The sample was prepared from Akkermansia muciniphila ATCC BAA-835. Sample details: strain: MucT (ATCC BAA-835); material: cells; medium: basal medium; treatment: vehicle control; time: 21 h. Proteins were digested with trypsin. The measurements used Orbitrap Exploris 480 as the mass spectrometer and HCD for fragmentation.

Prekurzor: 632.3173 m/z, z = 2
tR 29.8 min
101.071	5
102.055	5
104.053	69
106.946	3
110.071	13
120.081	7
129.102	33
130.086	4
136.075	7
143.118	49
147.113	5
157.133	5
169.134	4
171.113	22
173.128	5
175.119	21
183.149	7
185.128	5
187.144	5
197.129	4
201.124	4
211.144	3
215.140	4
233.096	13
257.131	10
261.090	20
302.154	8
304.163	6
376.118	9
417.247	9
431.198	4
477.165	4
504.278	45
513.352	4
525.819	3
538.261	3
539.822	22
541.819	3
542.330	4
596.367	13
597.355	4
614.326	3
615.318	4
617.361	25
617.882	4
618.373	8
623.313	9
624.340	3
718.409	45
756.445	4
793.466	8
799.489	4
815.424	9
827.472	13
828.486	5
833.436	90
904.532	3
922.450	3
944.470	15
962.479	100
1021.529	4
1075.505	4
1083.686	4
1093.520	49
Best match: GLMEDTISLER
Reliability: 99%
Calculated mass: 1262.6177 Da | Mass error: +1.9 ppm | Cleavages seen: 9 of 10 | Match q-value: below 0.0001 | Protein's organism: Akkermansia muciniphila | Measured neutral mass: 1262.620 Da
Fragment matches: 102.055 immonium E; 104.053 immonium M; 143.118 a2; 171.113 b2; 173.128 IS-28 internal; 175.119 y1; 187.144 TI-28 internal; 197.129 TI-18 internal; 201.124 IS internal; 215.140 TI internal; 233.096 ME-28 internal; 261.090 ME internal; 302.154 b3; 304.163 y2; 376.118 MED internal; 417.247 y3; 431.198 b4; 477.165 MEDT internal; 504.278 y4; 538.261 y9-18^2; 617.361 y5; 623.313 precursor-18^2; 718.409 y6; 815.424 y7-18; 833.436 y7; 944.470 y8-18; 962.479 y8; 1075.505 y9-18; 1093.520 y9